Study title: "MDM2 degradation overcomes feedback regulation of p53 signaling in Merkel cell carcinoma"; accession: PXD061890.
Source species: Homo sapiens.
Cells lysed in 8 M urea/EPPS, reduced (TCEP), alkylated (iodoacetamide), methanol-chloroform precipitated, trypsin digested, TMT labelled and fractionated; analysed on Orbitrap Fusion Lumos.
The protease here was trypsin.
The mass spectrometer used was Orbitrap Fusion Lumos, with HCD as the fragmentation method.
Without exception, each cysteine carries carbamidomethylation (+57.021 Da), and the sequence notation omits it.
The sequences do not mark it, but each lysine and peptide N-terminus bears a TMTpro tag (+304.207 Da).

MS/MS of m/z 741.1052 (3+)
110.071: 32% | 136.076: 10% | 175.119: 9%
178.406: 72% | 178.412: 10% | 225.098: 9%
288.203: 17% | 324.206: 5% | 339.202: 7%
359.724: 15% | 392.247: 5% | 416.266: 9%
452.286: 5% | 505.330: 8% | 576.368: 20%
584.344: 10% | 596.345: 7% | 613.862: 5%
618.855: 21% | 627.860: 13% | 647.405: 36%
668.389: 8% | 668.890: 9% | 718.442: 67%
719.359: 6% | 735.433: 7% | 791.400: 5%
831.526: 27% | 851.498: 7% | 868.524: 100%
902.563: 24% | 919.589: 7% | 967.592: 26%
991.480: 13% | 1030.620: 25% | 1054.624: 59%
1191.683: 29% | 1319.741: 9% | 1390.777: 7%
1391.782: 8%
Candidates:
1) SLAAALAQHSVPLQLELR [99%]
Elemental formula: C93[13C]7H170N26[15N]2O28
Calculated monoisotopic mass: 2220.2915 Da
Intensity explained: 80%
Bond coverage: 13 of 17
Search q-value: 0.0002
Neutral mass: 2220.294 Da
Fragment ions: 175.12 (y_1 +R), 288.20 (y_2 +L), 868.52 (y_7), 967.59 (y_8 +V), 1054.62 (y_9 +S), 1191.68 (y_10 +H), 596.35 (y_10²⁺), 1319.74 (y_11 +Q), 1390.78 (y_12 +A), 392.25 (b_1 +S), 505.33 (b_2 +L), 576.37 (b_3 +A), 647.41 (b_4 +A), 718.44 (b_5 +A), 831.53 (b_6 +L), 902.56 (b_7 +A), 1030.62 (b_8 +Q), 584.34 (b_9²⁺ +H), 627.86 (b_10²⁺ +S), 851.50 (y_7-NH3), 618.86 (b_10-H2O²⁺), 668.39 (b_11-H2O²⁺), 735.43 (prec-NH3³⁺), 225.10 (internal-HS), 339.20 (internal-PLQ), 452.29 (internal-PLQL), 110.07 (immonium H), 668.89 (b_11-H2O²⁺ M+1), 1391.78 (y_12 M+1)